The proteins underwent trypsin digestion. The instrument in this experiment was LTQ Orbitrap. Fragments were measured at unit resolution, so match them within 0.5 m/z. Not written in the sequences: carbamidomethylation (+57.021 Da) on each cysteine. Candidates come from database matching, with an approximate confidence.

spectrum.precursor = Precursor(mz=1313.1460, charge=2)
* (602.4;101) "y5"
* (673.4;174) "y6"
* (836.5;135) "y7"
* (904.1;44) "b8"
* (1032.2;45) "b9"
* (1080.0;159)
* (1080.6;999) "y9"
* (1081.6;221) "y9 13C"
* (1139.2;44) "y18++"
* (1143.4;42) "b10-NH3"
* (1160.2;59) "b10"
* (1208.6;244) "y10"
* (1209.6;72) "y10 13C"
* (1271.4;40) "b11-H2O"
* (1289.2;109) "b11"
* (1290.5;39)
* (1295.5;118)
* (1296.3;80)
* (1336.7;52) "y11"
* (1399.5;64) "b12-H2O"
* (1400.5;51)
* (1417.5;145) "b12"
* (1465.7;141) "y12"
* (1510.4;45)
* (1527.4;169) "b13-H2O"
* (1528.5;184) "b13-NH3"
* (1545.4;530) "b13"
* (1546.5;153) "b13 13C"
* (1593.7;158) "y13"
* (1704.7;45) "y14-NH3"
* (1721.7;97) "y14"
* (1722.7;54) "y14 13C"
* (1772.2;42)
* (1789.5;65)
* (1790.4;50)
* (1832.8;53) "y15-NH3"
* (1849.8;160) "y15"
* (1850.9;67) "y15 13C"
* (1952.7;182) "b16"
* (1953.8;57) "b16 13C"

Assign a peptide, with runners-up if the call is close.
GGSFQLWQQQEQQPFYASNIIR
Posterior probability: 99%

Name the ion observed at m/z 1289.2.
m/z 1289.2 is b11: the first 11 residues (GGSFQLWQQQE), charge 1+.